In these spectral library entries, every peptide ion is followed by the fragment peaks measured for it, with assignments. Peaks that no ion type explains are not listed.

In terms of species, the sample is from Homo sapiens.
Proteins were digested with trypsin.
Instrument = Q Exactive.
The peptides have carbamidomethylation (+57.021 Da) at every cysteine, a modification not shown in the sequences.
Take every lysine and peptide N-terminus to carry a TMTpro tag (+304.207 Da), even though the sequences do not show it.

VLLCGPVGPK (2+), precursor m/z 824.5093
305.214; 0.23 whole tag
376.288; 0.21 a1
404.282; 0.76 b1
451.318; 0.24 y1
517.366; 0.46 b2
548.372; 0.51 y2
605.394; 1.00 y3
630.449; 0.54 b3
801.512; 0.33 y5
847.502; 0.37 b5
858.535; 0.34 y6
1015.623; 0.27 a7
1018.569; 0.40 y7
1043.625; 0.41 b7
1100.650; 0.35 b8
1131.650; 0.30 y8
How sure: 99%

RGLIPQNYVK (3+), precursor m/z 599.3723
340.161; 0.11 int PQN
451.320; 1.00 y1
485.310; 0.07 b6++
501.309; 0.06 b2-NH3
503.223; 0.08 int PQNY
542.332; 0.14 b7++
550.387; 0.58 y2
603.426; 0.06 a3
614.393; 0.16 b3-NH3
623.865; 0.08 b8++
631.419; 0.08 b3
713.449; 0.22 y3
716.508; 0.30 a4
727.476; 0.35 b4-NH3
744.503; 0.46 b4
827.493; 0.14 y4
1083.651; 0.19 b7
How sure: 99%

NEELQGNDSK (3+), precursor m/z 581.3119
305.213; 0.14 whole tag
419.258; 0.06 b1
451.321; 0.60 y1
538.351; 0.40 y2
653.377; 0.13 y3
677.341; 1.00 b3
762.432; 0.13 a4
772.416; 0.14 b4-H2O
790.425; 0.58 b4
807.411; 0.11 y5-NH3
824.443; 0.26 y5
How sure: 99%

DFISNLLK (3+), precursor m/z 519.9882
420.238; 0.10 b1
451.319; 1.00 y1
564.403; 0.91 y2
567.310; 0.55 b2
680.394; 0.29 b3
749.416; 0.36 b4-H2O
881.467; 0.76 b5
How sure: 99%

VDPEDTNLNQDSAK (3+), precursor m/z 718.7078
305.214; 0.12 whole tag
342.128; 0.10 int DPE
358.132; 0.07 int NQD
404.282; 0.12 b1
451.313; 0.79 y1
519.307; 1.00 b2
522.356; 0.40 y2
609.386; 0.56 y3
724.413; 0.50 y4
745.404; 0.47 b4
860.428; 0.45 b5
966.514; 0.47 y6
1075.519; 0.32 b7
How sure: 99%

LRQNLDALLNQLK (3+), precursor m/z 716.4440
305.214; 0.15 whole tag
451.319; 1.00 y1
564.409; 0.69 y2
614.870; 0.11 b8++
675.440; 0.11 y3-NH3
692.461; 0.15 y3
789.476; 0.10 y4-NH3
806.505; 0.53 y4
919.585; 0.25 y5
1032.679; 0.11 y6
1044.608; 0.17 b6
1103.707; 0.22 y7
1228.732; 0.36 b8
How sure: 99%